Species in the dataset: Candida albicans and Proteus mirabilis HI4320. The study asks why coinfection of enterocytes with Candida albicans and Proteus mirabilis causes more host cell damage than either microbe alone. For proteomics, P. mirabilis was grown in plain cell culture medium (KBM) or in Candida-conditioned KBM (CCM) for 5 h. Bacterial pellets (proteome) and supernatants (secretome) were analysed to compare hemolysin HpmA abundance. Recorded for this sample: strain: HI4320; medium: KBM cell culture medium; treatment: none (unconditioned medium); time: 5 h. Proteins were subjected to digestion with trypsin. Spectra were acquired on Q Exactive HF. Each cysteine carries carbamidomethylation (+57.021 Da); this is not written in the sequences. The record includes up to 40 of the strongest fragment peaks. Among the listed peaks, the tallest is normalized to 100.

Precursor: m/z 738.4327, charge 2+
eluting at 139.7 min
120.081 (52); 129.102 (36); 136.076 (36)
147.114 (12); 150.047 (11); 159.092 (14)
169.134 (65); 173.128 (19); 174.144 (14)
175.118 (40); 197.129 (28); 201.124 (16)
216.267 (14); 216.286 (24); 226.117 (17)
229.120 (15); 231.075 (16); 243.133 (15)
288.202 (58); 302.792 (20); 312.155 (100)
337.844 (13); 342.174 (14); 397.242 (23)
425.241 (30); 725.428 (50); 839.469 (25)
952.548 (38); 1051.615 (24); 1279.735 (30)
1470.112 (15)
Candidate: PVDLVLNPLGVPSR (confidence 99%)
Theoretical neutral mass: 1474.8508 Da | Explained intensity: 56% | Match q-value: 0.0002 | Source protein: DNA-directed RNA polymerase subunit beta (rpoB, B4EYU9) | Position in protein: 1093-1106 | Order not fixed by the main ion series: P1-V2, P8-S13
Annotation:
ion	m/z
a2	169.134
y1	175.118
b2	197.129
internal DL-28	201.124
internal DL	229.120
b3	312.155
y3-17	342.174
a4	397.242
b4	425.241
y7	725.428
y8	839.469
y9	952.548
y10	1051.615
y12	1279.735